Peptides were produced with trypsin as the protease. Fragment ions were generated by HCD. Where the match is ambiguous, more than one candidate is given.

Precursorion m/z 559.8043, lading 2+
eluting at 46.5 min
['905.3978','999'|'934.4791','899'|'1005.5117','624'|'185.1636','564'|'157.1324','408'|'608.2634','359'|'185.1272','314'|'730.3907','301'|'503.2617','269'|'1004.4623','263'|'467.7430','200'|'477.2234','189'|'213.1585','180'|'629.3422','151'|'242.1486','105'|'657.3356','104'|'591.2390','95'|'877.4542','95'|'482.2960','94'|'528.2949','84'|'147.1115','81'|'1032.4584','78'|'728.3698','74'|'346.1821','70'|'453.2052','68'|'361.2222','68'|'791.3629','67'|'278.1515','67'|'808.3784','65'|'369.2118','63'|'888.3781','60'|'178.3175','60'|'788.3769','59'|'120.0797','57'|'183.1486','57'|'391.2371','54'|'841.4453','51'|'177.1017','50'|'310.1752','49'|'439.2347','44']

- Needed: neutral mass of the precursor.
  1117.594 Da, calculated as (m/z − 1.00728) × 2.

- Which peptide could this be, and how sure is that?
  IAGFTTHLMK (confidence 99%)

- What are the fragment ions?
  immonium F 120.0797; y1 147.1115; a2 157.1324; b2 185.1272; b3 242.1486; y2 278.1515; y3 391.2371; y7++ 439.2347; y8++ 467.7430; y9++ 503.2617; y4 528.2949; y5 629.3422; b7 728.3698; y6 730.3907; b8 841.4453; y7 877.4542; y8 934.4791; y9 1005.5117